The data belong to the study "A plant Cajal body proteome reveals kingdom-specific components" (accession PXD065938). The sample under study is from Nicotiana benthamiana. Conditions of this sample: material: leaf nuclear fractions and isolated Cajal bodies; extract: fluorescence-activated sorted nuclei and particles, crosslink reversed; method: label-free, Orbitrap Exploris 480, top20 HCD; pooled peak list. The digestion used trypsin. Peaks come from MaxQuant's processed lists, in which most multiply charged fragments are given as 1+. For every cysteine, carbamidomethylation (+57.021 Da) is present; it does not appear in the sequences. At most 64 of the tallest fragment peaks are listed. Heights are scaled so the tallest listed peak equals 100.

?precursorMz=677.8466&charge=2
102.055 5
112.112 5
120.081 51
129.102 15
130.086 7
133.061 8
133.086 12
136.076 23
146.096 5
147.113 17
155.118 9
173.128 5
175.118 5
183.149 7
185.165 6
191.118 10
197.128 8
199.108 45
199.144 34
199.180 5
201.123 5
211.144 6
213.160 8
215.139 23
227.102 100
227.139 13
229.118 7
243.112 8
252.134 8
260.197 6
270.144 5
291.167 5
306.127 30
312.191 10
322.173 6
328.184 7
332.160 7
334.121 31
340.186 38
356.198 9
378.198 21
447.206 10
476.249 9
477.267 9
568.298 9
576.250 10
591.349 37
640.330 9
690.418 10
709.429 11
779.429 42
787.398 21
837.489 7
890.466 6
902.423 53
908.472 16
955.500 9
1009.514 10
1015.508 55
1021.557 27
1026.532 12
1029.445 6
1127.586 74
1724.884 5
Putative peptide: [Delta:H(2)C(2)]-EALLDFYVSSGK
P(correct): 0.90
Modifications: an acetaldehyde adduct on the N-terminus
Theoretical neutral mass: 1353.6816 Da
Cleavages seen: 9 of 11
Observed mass: 1353.679 Da
Fragment annotation: Imm-E at 102.06, Imm-F at 120.08, y1-H2O at 129.10, y1-NH3 at 130.09, Imm-Y at 136.08, y1 at 147.11, a2 at 199.11, internal LD-CO at 201.12, b2 at 227.10, internal LD at 229.12, y3 at 291.17, a3 at 312.19, b3-H2O at 322.17, b3 at 340.19, y4 at 378.20, y5 at 477.27, b5 at 568.30, y6 at 640.33, y7 at 787.40, y8 at 902.42, y9 at 1015.51